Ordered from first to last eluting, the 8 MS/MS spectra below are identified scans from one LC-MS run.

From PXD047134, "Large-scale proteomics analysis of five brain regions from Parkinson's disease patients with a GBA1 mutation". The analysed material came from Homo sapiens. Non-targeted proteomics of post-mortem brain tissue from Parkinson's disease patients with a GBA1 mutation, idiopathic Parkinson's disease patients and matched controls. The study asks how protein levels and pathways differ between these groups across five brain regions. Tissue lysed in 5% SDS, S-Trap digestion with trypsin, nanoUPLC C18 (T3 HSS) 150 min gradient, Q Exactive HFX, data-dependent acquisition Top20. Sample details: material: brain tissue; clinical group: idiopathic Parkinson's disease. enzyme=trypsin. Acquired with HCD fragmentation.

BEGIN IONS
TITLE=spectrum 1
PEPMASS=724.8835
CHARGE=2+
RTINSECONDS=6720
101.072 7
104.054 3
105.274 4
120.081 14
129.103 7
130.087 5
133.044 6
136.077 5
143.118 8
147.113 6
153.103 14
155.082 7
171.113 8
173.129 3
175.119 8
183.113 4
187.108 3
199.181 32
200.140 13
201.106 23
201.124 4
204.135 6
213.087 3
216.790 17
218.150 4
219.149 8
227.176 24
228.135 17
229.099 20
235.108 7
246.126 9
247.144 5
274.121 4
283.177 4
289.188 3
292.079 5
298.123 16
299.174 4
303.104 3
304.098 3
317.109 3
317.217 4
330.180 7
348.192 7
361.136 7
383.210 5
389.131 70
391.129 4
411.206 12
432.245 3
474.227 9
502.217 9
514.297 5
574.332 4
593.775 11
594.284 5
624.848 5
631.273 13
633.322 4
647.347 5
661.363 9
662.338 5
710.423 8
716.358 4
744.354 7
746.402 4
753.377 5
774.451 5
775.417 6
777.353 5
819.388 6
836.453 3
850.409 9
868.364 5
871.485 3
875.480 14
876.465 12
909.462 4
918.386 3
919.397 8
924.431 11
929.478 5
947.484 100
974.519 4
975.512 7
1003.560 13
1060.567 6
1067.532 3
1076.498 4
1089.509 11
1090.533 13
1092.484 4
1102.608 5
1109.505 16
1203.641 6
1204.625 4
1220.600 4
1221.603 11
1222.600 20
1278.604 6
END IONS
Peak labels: 147.113 y1 +K, 218.150 y2 +A, 289.188 y3 +A, 662.338 y6 +QNM, 777.353 y7 +D, 924.431 y8 +F, 1109.505 y10 +GQ, 1222.600 y11 +L, 227.176 b2 +II, 129.103 y1-18, 130.087 y1-17, 200.140 y2-18, 201.124 y2-17, 1092.484 y10-17, 199.181 a2, 101.072 immonium Q, 104.054 immonium M, 120.081 immonium F
Shortlist:
#1 IILGQFDQNMAAK (99%)
Molecular formula: C64H105N17O19S | Calculated monoisotopic mass: 1447.7493 Da | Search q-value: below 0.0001
Probable second peptide in the scan: FVTVQTISGTGALR (2+, m/z 725.41): 175.119 y1, 247.144 b2, 348.192 b3, 574.332 y6, 661.363 y7, 774.451 y8, 1003.560 y10

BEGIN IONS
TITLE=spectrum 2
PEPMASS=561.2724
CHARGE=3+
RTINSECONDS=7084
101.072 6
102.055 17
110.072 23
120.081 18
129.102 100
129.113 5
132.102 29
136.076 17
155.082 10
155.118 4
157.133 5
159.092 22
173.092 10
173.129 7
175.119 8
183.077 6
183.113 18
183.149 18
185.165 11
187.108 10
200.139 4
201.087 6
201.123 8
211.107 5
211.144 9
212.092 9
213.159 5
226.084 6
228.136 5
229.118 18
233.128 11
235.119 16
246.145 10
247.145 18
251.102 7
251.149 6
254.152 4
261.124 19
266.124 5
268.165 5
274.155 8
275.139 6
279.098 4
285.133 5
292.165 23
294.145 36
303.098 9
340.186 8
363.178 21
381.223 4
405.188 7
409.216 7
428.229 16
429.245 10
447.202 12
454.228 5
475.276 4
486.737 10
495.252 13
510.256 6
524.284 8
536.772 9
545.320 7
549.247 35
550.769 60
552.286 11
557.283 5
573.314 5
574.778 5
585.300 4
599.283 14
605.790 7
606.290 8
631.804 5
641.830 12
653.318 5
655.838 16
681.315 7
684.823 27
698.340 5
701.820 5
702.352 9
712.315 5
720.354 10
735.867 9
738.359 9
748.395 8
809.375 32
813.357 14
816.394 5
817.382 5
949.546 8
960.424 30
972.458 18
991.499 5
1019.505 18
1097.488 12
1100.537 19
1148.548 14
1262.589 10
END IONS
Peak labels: 175.119 y1 +R, 524.284 y4 +TFT, 653.318 y5 +E, 813.357 y6 +C[Carbamidomethyl], 960.424 y7 +F, 1097.488 y8 +H, 549.247 y8^2+, 605.790 y9^2+ +L, 684.823 y11^2+ +SA, 201.087 b2 +EA, 183.077 b2-18, 454.228 b5-18, 102.055 a1, 173.092 a2, 110.072 immonium H, 120.081 immonium F, 129.113 immonium R, 606.290 y9^2+ isotope
Shortlist:
#1 EAISALHFC[Carbamidomethyl]ETFTR (99%)
Molecular formula: C74H112N20O23S | Calculated monoisotopic mass: 1680.7930 Da | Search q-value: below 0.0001

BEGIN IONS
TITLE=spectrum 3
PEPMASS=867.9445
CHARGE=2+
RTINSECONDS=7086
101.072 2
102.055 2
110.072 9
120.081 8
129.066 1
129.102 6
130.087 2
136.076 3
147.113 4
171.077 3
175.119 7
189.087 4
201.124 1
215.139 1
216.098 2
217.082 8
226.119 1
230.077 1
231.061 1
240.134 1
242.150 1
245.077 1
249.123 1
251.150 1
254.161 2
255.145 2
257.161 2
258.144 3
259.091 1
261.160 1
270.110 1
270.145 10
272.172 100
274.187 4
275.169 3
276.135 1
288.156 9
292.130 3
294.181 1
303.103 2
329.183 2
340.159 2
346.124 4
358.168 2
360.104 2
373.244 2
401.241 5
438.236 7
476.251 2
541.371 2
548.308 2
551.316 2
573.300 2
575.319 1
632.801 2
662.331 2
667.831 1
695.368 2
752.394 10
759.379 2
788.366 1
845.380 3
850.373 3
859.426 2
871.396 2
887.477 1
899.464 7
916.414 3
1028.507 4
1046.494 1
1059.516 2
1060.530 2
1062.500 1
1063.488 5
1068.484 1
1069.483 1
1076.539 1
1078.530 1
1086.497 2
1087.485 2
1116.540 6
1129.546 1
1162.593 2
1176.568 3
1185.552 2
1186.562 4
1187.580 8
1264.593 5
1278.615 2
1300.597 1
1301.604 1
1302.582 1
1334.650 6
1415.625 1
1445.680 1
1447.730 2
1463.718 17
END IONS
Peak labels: 175.119 y1 +R, 272.172 y2 +P, 573.300 y5 +SVD, 759.379 y6 +W, 887.477 y7 +K, 1059.516 y9 +GD, 1116.540 y10 +G, 1187.580 y11 +A, 1334.650 y12 +F, 667.831 y12^2+, 1447.730 y13 +I, 288.156 b3 +SSI, 401.241 b4 +I, 548.308 b5 +F, 1162.593 b11, 1463.718 b14 +SVD, 254.161 y2-18, 255.145 y2-17, 270.145 b3-18, 373.244 a4, 859.426 precursor-17^2+, 101.072 AG-28 internal, 129.066 AG internal, 201.124 SI internal, 230.077 GGD internal, 261.160 IF internal, 276.135 FAG internal, 120.081 immonium F
Shortlist:
#1 SSIIFAGGDKWSVDPR (99%)
Molecular formula: C78H119N21O24 | Calculated monoisotopic mass: 1733.8737 Da | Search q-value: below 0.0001

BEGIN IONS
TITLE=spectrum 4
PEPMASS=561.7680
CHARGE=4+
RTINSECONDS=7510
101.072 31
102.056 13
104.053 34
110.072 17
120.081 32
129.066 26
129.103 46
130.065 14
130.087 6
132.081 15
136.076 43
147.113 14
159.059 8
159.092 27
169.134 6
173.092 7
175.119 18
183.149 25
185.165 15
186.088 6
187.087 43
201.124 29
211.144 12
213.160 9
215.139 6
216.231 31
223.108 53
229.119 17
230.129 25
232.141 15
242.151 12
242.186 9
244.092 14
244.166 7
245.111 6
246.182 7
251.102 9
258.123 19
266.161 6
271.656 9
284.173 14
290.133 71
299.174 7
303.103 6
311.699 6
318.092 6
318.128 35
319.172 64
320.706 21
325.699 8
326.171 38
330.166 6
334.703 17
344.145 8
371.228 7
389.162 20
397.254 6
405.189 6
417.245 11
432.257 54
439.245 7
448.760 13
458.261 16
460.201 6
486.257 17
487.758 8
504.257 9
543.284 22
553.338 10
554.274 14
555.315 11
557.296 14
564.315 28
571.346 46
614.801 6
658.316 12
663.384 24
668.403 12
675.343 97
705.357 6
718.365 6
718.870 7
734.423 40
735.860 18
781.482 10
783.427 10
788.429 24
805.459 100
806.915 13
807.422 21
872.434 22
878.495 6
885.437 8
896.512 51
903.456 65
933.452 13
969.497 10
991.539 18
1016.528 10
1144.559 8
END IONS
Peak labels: 147.113 y1 +K, 284.173 y2 +H, 397.254 y3 +L, 1144.559 y9, 718.365 y11^2+ +YK, 933.452 y15^2+, 129.066 b2 +GA, 129.103 y1-18, 130.087 y1-17, 266.161 y2-18, 101.072 a2, 102.056 immonium E, 110.072 immonium H, 120.081 immonium F, 136.076 immonium Y, 718.870 y11^2+ isotope
Shortlist:
#1 GASYSDDIYKEDFNELLHK (90%)
Molecular formula: C100H146N24O35 | Calculated monoisotopic mass: 2243.0382 Da | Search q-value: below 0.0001
Probable second peptide in the scan: IKESLPIDIDQLSGR (3+, m/z 561.98): 175.119 y1, 232.141 y2, 242.186 b2, 319.172 y3, 371.228 b3, 432.257 y4, 458.261 b4, 571.346 b5, 668.403 b6, 675.343 y6, 781.482 b7, 788.429 y7, 896.512 b8, 903.456 y8

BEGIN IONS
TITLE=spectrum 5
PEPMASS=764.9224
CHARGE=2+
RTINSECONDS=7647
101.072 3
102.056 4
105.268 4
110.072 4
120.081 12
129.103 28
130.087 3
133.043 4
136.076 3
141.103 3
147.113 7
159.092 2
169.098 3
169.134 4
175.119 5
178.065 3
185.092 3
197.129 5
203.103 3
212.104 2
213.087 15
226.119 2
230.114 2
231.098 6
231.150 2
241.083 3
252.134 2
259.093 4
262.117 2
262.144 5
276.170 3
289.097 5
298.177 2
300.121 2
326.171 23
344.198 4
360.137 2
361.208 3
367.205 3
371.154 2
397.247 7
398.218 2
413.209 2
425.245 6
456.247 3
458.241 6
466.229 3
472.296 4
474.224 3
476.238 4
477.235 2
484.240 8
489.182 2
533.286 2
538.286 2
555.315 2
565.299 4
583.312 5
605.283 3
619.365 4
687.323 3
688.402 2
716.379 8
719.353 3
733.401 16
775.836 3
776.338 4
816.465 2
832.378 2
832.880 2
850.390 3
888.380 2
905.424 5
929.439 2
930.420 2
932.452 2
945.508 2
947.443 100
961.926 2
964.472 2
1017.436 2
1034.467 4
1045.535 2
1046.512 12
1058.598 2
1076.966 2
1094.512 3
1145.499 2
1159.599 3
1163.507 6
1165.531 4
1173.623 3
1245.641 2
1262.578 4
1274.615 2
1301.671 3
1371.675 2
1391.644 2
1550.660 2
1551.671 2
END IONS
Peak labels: 175.119 y1 +R, 688.402 y6, 816.465 y7 +Q, 945.508 y8 +E, 1058.598 y9 +L, 1173.623 y10 +D, 1301.671 y11 +Q, 101.072 immonium Q, 102.056 immonium E
Shortlist:
#1 KVQDLEQLIESAR (90%)
Molecular formula: C65H113N19O23 | Calculated monoisotopic mass: 1527.8257 Da | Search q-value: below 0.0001
Probable second peptide in the scan: KFPVFNPATEEELC[Carbamidomethyl]QVEEGDKEDVDK (4+, m/z 763.86): 147.113 y1, 262.144 y2, 276.170 b2, 361.208 y3, 472.296 b4, 476.238 y4, 605.283 y5, 619.365 b5, 905.424 y8, 1034.467 y9, 1262.578 y11

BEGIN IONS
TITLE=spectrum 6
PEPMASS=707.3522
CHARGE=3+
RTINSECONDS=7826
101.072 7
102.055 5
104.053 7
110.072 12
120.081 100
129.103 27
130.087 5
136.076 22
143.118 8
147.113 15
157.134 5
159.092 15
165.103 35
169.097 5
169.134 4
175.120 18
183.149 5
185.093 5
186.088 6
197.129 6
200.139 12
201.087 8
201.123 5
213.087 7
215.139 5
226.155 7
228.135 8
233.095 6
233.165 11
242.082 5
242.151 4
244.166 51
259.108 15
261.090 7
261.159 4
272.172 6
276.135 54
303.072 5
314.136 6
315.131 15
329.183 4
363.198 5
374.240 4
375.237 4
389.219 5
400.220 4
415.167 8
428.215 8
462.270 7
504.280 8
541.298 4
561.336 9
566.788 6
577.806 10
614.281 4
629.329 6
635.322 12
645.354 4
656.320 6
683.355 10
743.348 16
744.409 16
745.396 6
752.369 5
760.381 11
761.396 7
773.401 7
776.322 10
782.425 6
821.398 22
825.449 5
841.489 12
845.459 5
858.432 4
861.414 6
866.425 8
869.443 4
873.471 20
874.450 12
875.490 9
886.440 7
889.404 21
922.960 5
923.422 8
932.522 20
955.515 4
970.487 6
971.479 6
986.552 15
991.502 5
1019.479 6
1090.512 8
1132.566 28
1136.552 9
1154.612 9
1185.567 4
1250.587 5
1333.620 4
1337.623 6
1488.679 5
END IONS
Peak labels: 147.113 y1 +K, 244.166 y2 +P, 875.490 y7, 1132.566 y9 +PC[Carbamidomethyl], 566.788 y9^2+, 866.425 y15^2+, 922.960 y16^2+ +I, 276.135 b2 +FQ, 389.219 b3 +I, 129.103 y1-18, 130.087 y1-17, 226.155 y2-18, 259.108 b2-17, 743.348 b7-18, 970.487 b9-18, 329.183 QIS internal, 776.322 PC[Carbamidomethyl]HFSF internal, 101.072 immonium Q, 110.072 immonium H, 120.081 immonium F
Shortlist:
#1 FQISNNGQVPC[Carbamidomethyl]HFSFIPK (90%)
Molecular formula: C97H142N26O26S | Calculated monoisotopic mass: 2119.0309 Da | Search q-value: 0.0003

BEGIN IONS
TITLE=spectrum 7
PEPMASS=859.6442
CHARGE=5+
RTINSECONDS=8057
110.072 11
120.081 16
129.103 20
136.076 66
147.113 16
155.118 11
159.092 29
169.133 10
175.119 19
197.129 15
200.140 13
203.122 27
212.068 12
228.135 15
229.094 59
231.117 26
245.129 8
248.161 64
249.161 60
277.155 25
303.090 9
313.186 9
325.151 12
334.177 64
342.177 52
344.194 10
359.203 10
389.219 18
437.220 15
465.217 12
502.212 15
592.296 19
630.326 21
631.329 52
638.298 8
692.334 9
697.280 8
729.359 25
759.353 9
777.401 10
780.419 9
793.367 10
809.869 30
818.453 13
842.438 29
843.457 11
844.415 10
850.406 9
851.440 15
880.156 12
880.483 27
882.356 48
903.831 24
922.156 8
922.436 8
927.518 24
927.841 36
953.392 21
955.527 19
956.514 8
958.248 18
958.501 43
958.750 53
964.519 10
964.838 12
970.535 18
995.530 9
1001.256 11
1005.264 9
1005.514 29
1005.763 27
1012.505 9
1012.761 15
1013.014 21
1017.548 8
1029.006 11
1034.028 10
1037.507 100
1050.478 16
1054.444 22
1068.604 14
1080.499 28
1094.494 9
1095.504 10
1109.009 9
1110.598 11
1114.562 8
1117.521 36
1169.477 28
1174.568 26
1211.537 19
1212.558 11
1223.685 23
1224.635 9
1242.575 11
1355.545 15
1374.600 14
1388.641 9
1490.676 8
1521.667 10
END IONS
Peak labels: 147.113 y1 +K, 248.161 y2 +T, 592.296 y6, 729.359 y7 +H, 842.438 y8 +I, 955.527 y9 +I, 1068.604 y10 +L, 780.419 y21^3+, 880.156 y24^3+ +SVL, 903.831 y25^3+ +A, 927.518 y26^3+ +A, 277.155 b2 +YL, 334.177 b3 +G, 465.217 b4 +M, 777.401 b7 +PSK, 793.367 b14^2+, 129.103 y1-18, 1095.504 b20-17^2+, 249.161 a2, 313.186 PSK internal, 110.072 immonium H, 136.076 immonium Y, 880.483 y24^3+ isotope
Shortlist:
#1 YLGMPSKEESTYQAASVLHNVHGLKEENILIIHGTADTK (90%)
Molecular formula: C189H301N51O61S | Calculated monoisotopic mass: 4293.1740 Da | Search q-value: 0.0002

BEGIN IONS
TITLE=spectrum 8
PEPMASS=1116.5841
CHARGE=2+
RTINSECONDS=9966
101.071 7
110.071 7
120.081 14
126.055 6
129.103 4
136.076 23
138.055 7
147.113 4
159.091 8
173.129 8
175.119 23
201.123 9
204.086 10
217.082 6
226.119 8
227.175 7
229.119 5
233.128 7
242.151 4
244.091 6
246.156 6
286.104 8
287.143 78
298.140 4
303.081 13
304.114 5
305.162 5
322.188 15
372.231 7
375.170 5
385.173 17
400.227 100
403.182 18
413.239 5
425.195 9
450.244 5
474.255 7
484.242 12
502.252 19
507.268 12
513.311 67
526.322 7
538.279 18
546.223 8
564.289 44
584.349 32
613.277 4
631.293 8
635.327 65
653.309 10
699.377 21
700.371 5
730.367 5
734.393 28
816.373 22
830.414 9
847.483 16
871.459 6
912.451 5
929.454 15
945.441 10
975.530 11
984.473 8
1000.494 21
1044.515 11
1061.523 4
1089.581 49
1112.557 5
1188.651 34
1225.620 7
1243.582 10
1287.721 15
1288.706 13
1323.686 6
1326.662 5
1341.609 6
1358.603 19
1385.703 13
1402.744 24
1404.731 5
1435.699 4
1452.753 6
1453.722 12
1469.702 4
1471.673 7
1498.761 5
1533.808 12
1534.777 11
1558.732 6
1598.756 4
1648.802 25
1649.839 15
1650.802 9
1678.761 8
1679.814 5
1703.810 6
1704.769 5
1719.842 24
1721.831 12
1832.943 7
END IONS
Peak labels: 175.119 y1 +R, 322.188 y2 +F, 450.244 y3 +Q, 507.268 y4 +G, 564.289 y5 +G, 635.327 y6 +A, 734.393 y7 +V, 847.483 y8 +L, 975.530 y9 +Q, 1089.581 y10 +N, 1188.651 y11 +V, 1287.721 y12 +V, 1402.744 y13 +D, 1533.808 y14 +M, 1648.802 y15 +D, 1719.842 y16 +A, 1832.943 y17 +L, 287.143 b2 +[Acetyl]-ML, 400.227 b3 +L, 513.311 b4 +L, 584.349 b5 +A, 699.377 b6 +D, 830.414 b7 +M, 945.441 b8 +D, 1044.515 b9 +V, 1385.703 b12 +VNQ, 1498.761 b13 +L, 305.162 y2-17, 372.231 a3, 227.175 LL internal, 242.151 QL internal, 413.239 LLAD internal, 101.071 immonium Q, 120.081 immonium F
Shortlist:
#1 [Acetyl]-MLLLADMDVVNQLVAGGQFR (99%)
Molecular formula: C98H162N26O29S2 | Calculated monoisotopic mass: 2231.1442 Da | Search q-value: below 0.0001